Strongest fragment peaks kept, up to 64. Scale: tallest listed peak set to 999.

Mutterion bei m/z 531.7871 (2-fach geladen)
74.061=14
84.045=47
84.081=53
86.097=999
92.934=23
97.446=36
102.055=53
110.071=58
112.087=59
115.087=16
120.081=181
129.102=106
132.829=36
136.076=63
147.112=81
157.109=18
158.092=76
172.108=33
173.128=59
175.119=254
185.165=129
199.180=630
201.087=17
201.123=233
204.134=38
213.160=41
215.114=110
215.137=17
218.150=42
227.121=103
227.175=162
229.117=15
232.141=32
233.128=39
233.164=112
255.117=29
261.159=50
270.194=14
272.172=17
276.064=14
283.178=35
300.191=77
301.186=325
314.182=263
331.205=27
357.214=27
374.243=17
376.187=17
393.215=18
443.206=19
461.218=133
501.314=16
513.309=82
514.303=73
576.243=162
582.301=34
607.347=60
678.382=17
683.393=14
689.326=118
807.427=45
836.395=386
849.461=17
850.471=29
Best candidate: LIFIDC[+57.0215]PGK (99%)
Mods: carbamidomethylation on C6
Share of listed intensity explained: 64%
Bond coverage: 7 of 8
Neutral mass: 1061.560 Da
Order not shown by the fragments: none
Assignments: 147.112 [y(1)] | 204.134 [y(2)] | 301.186 [y(3)] | 461.218 [y(4)] | 576.243 [y(5)] | 689.326 [y(6)] | 836.395 [y(7)] | 227.175 [b(2)] | 374.243 [b(3)] | 129.102 [y(1)-H2O] | 283.178 [y(3)-H2O] | 443.206 [y(4)-H2O] | 199.180 [a(2)] | 201.123 [internal ID-CO] | 229.117 [internal ID] | 233.164 [internal IF-CO] | 261.159 [internal IF] | 276.064 [internal DC[+57.0215]] | 376.187 [internal FID] | 84.081 [imm(K-NH3)] | 86.097 [imm(L/I)] | 120.081 [imm(F)]

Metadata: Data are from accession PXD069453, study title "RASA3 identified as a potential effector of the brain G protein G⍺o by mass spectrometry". In terms of species, the sample is from Mus musculus. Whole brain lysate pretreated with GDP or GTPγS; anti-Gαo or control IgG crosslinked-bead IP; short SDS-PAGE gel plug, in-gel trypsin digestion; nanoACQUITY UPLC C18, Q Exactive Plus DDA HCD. Cleavage enzyme: trypsin. Spectra were acquired by HCD fragmentation; the instrument was Q Exactive Plus.